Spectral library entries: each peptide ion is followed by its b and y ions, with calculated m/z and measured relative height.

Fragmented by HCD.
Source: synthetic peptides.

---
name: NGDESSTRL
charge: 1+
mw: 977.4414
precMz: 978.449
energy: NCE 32
MZ: [287.099,389.251,476.283,563.315,692.357,847.354]
h: [0.07,0.06,0.07,0.34,1.00,0.28]
ann: ["b3","y3","y4","y5","y6","b8"]

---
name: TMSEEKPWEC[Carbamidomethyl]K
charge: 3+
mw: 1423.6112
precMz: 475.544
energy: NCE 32
MZ: [147.113,233.095,307.143,320.127,360.163,424.210,436.186,488.731,553.253,596.769,622.265,662.289,719.318,847.413,976.456,1105.498,1192.530]
h: [0.14,0.17,0.51,0.01,0.10,0.07,0.16,0.10,0.05,0.70,0.13,0.07,1.00,0.14,0.13,0.02,0.01]
ann: ["y1","b2","y2","b3","y5²⁺","y6²⁺","y3","y7²⁺","y8²⁺","y9²⁺","y4","y10²⁺","y5","y6","y7","y8","y9"]

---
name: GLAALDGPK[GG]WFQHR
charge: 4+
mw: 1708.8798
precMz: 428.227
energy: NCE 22
MZ: [171.113,175.119,242.150,312.178,313.187,371.530,390.537,440.236,466.574,490.253,508.265,513.932,556.791,585.302,587.305,642.815,699.357,699.862,734.876,773.384]
h: [0.30,0.05,0.07,0.04,0.03,0.06,0.11,0.08,0.28,0.19,0.11,0.34,0.18,0.48,0.06,1.00,0.97,0.76,0.19,0.04]
ann: ["b2","y1","b3","y2","b4","y7³⁺","y8³⁺","y3","y10³⁺","y11³⁺","y6²⁺","y12³⁺","y7²⁺","y8²⁺","y4","y9²⁺","y10²⁺","b12²⁺","y11²⁺","y5"]

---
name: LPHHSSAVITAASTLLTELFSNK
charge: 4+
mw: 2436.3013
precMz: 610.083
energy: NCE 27
MZ: [147.113,211.144,244.126,261.156,348.188,365.685,395.884,415.219,419.719,471.761,476.261,495.256,522.285,557.804,593.322,608.340,636.838,687.362,726.392,730.363,737.383,743.904,800.446,829.432,838.430,850.970,915.491,933.515,942.516,951.515,972.033,1064.599,1165.646,1185.637]
h: [0.04,0.02,0.06,0.09,0.29,0.05,0.04,0.28,0.10,0.21,0.09,0.42,0.25,0.35,0.50,0.35,0.11,0.17,0.03,0.12,0.37,0.24,0.12,0.32,1.00,0.05,0.10,0.09,0.11,0.53,0.03,0.08,0.03,0.02]
ann: ["y1","b2","b7³⁺","y2","y3","b7²⁺","b12³⁺","b8²⁺","y7²⁺","b9²⁺","y8²⁺","y4","b10²⁺","b11²⁺","b12²⁺","y5","b13²⁺","b14²⁺","b21³⁺","b7","y6","b15²⁺","b16²⁺","b8","y7","b17²⁺","b18²⁺","y18²⁺","b9","y8","b19²⁺","y9","y10","b12"]

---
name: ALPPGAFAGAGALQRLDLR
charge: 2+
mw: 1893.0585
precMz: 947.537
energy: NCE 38
MZ: [175.119,185.128,288.203,758.423,806.950,855.476,1169.675,1240.712,1606.870,1612.892]
h: [0.19,0.04,1.00,0.02,0.12,0.58,0.02,0.03,0.11,0.02]
ann: ["y1","b2","y2","y15²⁺","y16²⁺","y17²⁺","y11","y12","b17","y16"]

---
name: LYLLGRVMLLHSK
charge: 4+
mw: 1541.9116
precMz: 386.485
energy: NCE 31
MZ: [147.113,234.145,277.155,371.204,385.234,390.239,484.288,503.323,520.805,577.347,597.372,633.889,728.412]
h: [0.10,0.39,0.19,0.19,0.06,0.03,0.06,0.06,0.55,1.00,0.03,0.26,0.03]
ann: ["y1","y2","b2","y3","y10³⁺","b3","y4","b4","y9²⁺","y10²⁺","y5","y11²⁺","y6"]

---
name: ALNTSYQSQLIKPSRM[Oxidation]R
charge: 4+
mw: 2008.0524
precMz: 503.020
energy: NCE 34
MZ: [175.119,185.128,299.171,331.674,395.721,400.219,411.236,452.263,453.922,508.277,508.805,537.287,570.970,572.835,608.984,612.321,616.351,662.340,674.367,680.380,761.912,766.409,790.435,805.428,855.951]
h: [0.12,0.36,0.06,0.08,0.12,0.02,0.03,0.20,0.04,0.10,0.27,0.09,0.05,0.25,0.01,0.01,1.00,0.07,0.02,0.76,0.55,0.01,0.03,0.60,0.07]
ann: ["y1","b2","b3","y5²⁺","y6²⁺","b4","y10³⁺","y7²⁺","y11³⁺","y12³⁺","y8²⁺","y13³⁺","y14³⁺","y9²⁺","y15³⁺","b16³⁺","y10²⁺","y5","b12²⁺","y11²⁺","y12²⁺","b14²⁺","y6","y13²⁺","y14²⁺"]

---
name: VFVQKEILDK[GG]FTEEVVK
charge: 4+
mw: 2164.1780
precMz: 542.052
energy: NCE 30
MZ: [147.113,173.128,246.181,247.144,345.250,422.750,426.229,474.292,536.805,547.298,603.335,604.812,640.354,640.675,661.354,689.377,704.383,717.896,731.409,844.493,846.464,851.451,910.494,910.975,1093.589,1208.616]
h: [0.75,0.04,0.50,0.72,0.14,0.04,0.06,0.23,0.06,0.37,0.48,0.27,0.61,0.45,0.30,0.34,1.00,0.07,0.14,0.16,0.43,0.67,0.19,0.29,0.07,0.08]
ann: ["y1","y3²⁺","y2","b2","y3","b7²⁺","y7²⁺","y4","b9²⁺","y8²⁺","y5","y9²⁺","y15³⁺","b15³⁺","y10²⁺","y16³⁺","y6","y11²⁺","b6","b7","y13²⁺","y7","y14²⁺","b14²⁺","y8","y9"]